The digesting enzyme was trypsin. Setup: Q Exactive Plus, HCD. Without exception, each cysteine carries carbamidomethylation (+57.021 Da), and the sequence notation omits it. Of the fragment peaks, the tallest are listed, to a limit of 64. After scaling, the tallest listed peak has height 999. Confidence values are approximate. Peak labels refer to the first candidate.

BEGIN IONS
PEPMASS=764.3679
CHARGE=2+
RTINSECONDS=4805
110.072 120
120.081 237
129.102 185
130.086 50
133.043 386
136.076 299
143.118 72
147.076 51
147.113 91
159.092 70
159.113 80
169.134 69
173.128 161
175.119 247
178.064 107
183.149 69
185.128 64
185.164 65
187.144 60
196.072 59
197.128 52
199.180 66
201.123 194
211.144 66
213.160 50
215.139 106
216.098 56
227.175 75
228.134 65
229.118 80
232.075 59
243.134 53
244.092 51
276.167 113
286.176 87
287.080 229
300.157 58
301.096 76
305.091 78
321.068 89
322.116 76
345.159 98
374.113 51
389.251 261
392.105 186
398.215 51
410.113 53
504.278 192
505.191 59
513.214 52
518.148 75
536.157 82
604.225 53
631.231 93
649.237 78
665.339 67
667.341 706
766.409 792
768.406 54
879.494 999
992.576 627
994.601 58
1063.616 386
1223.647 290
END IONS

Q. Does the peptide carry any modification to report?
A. No, there is none to report.

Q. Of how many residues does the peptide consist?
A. Residue count: 13.

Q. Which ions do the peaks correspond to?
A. 175.119 y(1) +R, 276.167 y(2) +T, 389.251 y(3) +I, 504.278 y(4) +D, 667.341 y(5) +Y, 766.409 y(6) +V, 879.494 y(7) +L, 992.576 y(8) +L, 1063.616 y(9) +A, 1223.647 y(10) +C, 305.091 b(3) +GSC, 536.157 b(5) +CA, 649.237 b(6) +L, 287.080 b(3)-H2O, 518.148 b(5)-H2O, 631.231 b(6)-H2O, 185.128 internal AL, 185.164 internal LV-CO, 187.144 internal IT-CO, 197.128 internal IT-H2O, 199.180 internal LL-CO, 201.123 internal DI-CO, 213.160 internal LV, 215.139 internal IT, 227.175 internal LL, 229.118 internal DI, 232.075 internal CA, 321.068 internal CC, 345.159 internal CAL, 392.105 internal CCA, 505.191 internal CCAL, 133.043 imm C(cam), 136.076 imm Y

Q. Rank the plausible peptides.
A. {"GSCCALLVYDITR": "99%"}

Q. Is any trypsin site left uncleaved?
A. No, none.